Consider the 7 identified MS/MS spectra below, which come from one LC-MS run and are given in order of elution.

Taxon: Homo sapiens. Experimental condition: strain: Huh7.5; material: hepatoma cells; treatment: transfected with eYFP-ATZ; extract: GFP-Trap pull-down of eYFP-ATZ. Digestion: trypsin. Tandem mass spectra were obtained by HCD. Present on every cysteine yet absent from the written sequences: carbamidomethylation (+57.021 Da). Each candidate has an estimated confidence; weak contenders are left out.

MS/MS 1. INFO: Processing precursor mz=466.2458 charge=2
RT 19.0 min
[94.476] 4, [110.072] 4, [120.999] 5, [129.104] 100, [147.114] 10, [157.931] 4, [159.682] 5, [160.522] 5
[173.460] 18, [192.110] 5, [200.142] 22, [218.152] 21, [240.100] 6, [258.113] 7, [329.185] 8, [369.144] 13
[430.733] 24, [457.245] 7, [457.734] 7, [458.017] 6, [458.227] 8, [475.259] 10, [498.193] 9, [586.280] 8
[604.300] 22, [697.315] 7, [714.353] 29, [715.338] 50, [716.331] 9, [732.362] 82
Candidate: AKQEQEAK [99%]
Chemical formula: C38H66N12O15
Assigned peaks:
129.104 y1-H2O
147.114 y1
200.142 b2
218.152 y2
240.100 int QE-H2O
258.113 int QE
329.185 y3-H2O
430.733 y7²⁺
457.245 b4
457.734 precursor-NH3²⁺
458.227 y4-NH3
475.259 y4
604.300 y5
714.353 b6
715.338 y6-NH3
732.362 y6

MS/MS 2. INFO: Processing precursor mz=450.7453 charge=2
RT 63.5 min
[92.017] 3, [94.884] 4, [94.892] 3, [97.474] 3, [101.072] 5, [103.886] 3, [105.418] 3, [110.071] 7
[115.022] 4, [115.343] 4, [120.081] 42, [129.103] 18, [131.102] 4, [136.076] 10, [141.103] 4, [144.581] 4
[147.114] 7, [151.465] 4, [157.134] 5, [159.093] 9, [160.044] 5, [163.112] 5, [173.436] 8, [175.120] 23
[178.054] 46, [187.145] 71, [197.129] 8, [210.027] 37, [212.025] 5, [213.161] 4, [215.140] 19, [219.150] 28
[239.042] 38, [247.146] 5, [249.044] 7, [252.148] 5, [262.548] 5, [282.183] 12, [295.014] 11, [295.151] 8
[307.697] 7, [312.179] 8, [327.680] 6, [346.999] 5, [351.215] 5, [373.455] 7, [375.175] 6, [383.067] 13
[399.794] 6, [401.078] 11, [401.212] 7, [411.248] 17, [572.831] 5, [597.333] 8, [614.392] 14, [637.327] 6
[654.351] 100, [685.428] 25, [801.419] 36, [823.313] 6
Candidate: VFGWVHR [99%]
Chemical formula: C44H61N13O8
Assigned peaks:
110.071 imm. H
120.081 imm. F
159.093 imm. W
175.120 y1
219.150 a2
247.146 b2
295.151 y2-NH3
312.179 y2
327.680 y5²⁺
401.212 y6²⁺
411.248 y3
597.333 y4
637.327 y5-NH3
654.351 y5
801.419 y6

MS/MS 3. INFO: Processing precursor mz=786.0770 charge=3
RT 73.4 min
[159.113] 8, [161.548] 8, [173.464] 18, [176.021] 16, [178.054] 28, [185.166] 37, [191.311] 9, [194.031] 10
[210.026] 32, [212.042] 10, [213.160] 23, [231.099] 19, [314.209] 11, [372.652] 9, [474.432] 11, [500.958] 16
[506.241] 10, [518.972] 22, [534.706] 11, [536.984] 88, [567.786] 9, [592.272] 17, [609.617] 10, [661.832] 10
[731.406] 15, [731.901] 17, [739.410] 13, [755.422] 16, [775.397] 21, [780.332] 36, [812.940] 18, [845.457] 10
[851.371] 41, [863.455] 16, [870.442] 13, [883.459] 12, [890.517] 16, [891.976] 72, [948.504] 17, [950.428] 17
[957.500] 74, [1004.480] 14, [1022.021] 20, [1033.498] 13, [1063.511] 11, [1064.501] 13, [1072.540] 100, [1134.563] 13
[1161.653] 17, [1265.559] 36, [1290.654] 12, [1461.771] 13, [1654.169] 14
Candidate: LVTEMGTYATQSALSSSRPTKK [90%]
Chemical formula: C100H170N28O35S
Assigned peaks:
185.166 a2
213.160 b2
231.099 int TE
314.209 b3
731.406 y14²⁺
812.940 y15²⁺
863.455 y16²⁺
883.459 y17-NH3²⁺
890.517 y8
891.976 y17²⁺
948.504 y18-H2O²⁺
957.500 y18²⁺
1022.021 y19²⁺
1072.540 y20²⁺
1161.653 y11
1265.559 b12-NH3

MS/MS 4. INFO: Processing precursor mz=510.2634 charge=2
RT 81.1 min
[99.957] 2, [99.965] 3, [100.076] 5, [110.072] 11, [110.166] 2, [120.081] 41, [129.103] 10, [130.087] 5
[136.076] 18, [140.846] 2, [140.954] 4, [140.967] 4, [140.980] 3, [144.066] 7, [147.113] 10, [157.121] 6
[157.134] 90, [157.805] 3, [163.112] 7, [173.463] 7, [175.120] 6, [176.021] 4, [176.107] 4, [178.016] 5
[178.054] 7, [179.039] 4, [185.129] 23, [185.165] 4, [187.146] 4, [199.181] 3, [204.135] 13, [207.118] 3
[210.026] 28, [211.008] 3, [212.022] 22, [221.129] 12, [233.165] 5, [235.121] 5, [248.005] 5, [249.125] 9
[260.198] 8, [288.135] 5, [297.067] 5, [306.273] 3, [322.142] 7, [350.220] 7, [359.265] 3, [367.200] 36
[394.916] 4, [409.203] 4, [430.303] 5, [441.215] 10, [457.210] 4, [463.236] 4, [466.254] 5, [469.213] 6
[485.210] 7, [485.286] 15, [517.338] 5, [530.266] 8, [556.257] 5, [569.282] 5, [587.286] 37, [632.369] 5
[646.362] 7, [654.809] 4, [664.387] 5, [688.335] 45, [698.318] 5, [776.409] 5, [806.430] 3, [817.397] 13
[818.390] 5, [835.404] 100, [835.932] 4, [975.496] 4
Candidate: AIFTGYYGK [99%]
Chemical formula: C50H70N10O13
Assigned peaks:
120.081 imm. F
129.103 y1-H2O
130.087 y1-NH3
136.076 imm. Y
147.113 y1
157.134 a2
185.129 b2
204.135 y2
221.129 int FT-CO
249.125 int FT
322.142 int TGY
367.200 y3
409.203 y7-H2O²⁺
469.213 int FTGY
530.266 y4
587.286 y5
688.335 y6
817.397 y7-H2O
835.404 y7
Probably co-isolated: VIHLSNLPHSGYSDSAVLK, 4+, precursor 510.02. Ions: y2 260.198, b3 350.220, y3 359.265, y4 430.303, y5 517.338, y6 632.369

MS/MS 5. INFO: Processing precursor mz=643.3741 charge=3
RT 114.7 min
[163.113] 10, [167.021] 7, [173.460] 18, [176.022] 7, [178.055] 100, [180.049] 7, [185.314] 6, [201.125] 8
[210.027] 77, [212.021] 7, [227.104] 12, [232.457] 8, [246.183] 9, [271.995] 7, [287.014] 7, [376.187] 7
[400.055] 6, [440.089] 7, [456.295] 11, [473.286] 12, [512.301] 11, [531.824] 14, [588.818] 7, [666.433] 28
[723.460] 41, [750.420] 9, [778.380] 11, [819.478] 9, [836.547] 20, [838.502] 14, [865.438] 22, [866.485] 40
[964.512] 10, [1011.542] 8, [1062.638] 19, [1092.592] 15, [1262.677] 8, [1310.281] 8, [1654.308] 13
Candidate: RNALGPGLSPELGPLPALR [90%]
Chemical formula: C86H146N26O24
Assigned peaks:
456.295 y4
512.301 b5
531.824 y10²⁺
666.433 y6
723.460 y7
836.547 y8
838.502 a9
866.485 b9
1062.638 y10
1092.592 b11
1262.677 b13

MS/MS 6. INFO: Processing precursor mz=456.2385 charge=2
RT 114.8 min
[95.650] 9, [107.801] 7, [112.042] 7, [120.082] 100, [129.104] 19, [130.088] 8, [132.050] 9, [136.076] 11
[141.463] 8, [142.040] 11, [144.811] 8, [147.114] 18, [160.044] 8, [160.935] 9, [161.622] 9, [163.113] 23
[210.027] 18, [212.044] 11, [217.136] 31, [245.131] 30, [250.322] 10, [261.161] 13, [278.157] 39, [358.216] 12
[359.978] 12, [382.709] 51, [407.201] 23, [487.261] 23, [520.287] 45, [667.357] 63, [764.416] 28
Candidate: FPFLEMK [99%]
Chemical formula: C45H66N8O10S
Assigned peaks:
120.082 imm. F
129.104 y1-H2O
130.088 y1-NH3
147.114 y1
217.136 a2
245.131 b2
261.161 int FL
278.157 y2
358.216 int PFL
382.709 y6²⁺
407.201 y3
487.261 int PFLE
520.287 y4
667.357 y5
764.416 y6

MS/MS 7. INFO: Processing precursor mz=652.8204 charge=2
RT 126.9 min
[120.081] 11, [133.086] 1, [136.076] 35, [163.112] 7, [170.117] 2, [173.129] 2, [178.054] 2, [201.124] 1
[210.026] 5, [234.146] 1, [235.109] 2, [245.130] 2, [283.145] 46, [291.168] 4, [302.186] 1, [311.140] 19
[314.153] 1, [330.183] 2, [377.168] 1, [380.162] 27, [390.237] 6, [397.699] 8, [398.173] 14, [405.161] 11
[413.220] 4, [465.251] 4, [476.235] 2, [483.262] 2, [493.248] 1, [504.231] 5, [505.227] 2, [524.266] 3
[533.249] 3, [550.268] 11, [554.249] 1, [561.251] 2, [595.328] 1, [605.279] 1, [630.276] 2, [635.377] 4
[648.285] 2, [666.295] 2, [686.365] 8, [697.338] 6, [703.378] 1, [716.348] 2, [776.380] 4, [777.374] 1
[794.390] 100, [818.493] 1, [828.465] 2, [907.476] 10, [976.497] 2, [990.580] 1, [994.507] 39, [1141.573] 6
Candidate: YFSLPFCVGSK [99%]
Chemical formula: C62H89N13O16S
Assigned peaks:
120.081 imm. F
136.076 imm. Y
173.129 int SL-CO
201.124 int SL
234.146 y2
235.109 int FS
245.130 int PF
283.145 a2
291.168 y3
311.140 b2
380.162 b3-H2O
390.237 y4
397.699 y7²⁺
398.173 b3
405.161 int PFC
493.248 b4-H2O
504.231 int PFCV
550.268 y5
561.251 int PFCVG
648.285 int PFCVGS
697.338 y6
776.380 y7-H2O
794.390 y7
907.476 y8
976.497 y9-H2O
994.507 y9
1141.573 y10